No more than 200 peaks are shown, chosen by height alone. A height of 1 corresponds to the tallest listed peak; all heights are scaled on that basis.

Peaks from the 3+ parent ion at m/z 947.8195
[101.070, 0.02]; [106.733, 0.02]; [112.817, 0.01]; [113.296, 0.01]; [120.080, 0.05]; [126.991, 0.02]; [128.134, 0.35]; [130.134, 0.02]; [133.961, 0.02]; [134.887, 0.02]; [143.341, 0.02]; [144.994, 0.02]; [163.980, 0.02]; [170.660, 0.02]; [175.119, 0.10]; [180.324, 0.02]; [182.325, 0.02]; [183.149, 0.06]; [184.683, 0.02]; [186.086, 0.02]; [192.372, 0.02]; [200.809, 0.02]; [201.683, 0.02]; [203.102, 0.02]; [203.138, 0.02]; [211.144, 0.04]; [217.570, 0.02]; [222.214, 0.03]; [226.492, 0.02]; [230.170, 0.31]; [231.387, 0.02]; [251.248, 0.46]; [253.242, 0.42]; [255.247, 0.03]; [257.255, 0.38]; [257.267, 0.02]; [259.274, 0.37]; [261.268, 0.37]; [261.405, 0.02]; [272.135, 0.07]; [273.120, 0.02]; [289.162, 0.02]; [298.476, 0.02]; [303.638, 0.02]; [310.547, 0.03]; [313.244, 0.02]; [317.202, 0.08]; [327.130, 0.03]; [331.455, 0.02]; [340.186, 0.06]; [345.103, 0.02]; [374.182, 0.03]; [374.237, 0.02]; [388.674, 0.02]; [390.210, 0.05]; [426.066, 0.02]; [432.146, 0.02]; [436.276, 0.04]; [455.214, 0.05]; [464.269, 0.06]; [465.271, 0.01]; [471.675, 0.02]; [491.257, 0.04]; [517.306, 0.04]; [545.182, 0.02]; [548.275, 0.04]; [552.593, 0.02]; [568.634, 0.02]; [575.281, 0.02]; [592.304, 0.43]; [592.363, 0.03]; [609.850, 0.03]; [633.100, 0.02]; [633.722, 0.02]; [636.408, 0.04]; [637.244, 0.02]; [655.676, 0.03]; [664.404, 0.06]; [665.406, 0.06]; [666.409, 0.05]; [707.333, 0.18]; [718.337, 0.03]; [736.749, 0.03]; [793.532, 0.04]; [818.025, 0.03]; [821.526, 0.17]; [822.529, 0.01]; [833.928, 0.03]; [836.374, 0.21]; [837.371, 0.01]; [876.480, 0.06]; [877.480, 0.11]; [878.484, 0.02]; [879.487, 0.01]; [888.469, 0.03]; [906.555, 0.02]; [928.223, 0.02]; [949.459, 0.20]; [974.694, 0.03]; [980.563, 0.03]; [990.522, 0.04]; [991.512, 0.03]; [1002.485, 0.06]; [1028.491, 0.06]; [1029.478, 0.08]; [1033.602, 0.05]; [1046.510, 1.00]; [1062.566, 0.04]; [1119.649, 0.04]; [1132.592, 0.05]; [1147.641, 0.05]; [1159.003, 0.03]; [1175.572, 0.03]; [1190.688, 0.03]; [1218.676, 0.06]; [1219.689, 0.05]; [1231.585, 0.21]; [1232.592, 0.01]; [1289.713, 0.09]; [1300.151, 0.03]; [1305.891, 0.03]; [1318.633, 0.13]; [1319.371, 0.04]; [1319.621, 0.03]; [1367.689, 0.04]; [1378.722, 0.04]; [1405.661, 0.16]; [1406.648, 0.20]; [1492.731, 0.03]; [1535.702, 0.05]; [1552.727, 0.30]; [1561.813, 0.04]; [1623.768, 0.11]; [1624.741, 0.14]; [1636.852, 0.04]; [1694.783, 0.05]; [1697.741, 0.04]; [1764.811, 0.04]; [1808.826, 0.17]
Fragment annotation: 101.070 is imm Q; 120.080 is imm F; 128.134 is tag reporter; 130.134 is tag reporter; 175.119 is y1; 183.149 is int. PL-CO; 186.086 is int. NA; 203.102 is int. TT; 211.144 is int. PL; 230.170 is tag ion; 272.135 is y2-NH3; 273.120 is int. SGQ; 289.162 is y2; 317.202 is b1; 327.130 is int. PDN; 340.186 is int. PLE; 390.210 is y3; 436.276 is a2; 455.214 is int. PLED; 464.269 is b2; 465.271 is b2 isotope; 491.257 is y4; 517.306 is b5++; 575.281 is y5-NH3; 592.304 is y5; 609.850 is b7++; 707.333 is y6; 793.532 is a3; 821.526 is b3; 822.529 is b3 isotope; 836.374 is y7; 837.371 is y7 isotope; 949.459 is y8; 1028.491 is y9-H2O; 1029.478 is y9-NH3; 1033.602 is b5; 1046.510 is y9; 1119.649 is a6; 1147.641 is b6; 1190.688 is a7; 1218.676 is b7; 1219.689 is b7 isotope; 1231.585 is y11; 1232.592 is y11 isotope; 1289.713 is b8; 1318.633 is y12; 1405.661 is y13; 1535.702 is y14-NH3; 1552.727 is y14; 1623.768 is y15; 1694.783 is y16; 1808.826 is y17
Candidate: (+229.16)-SFK(+229.16)PDNAAFSSGQPLEDTTTNR, 99%
Modified residues: a TMT 6/10/11-plex tag on the N-terminus and a TMT 6/10/11-plex tag on K3 | Elemental formula: C117[13C]8H195N31[15N]2O42 | Theoretical neutral mass: 2840.4346 Da | Precursor mass error: +0.7 ppm | Bonds covered: 19 of 21 | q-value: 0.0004 | Protein's organism: Mytilus galloprovincialis | Precursor neutral mass: 2840.437 Da | Order taken from the database: P4-D5, G12-Q13

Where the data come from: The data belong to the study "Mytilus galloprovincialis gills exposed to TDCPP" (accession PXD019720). The sample originates from Mytilus galloprovincialis. Conditions of this sample: run type: fraction series; material: gills; mixed conditions: control, solvent control (acetone) and TDCPP 10 µg/L at 7 and 28 days; extract: high pH reversed-phase peptide fraction; fraction: fraction 5. Proteolysis was carried out with trypsin. Acquired on LTQ Orbitrap Elite.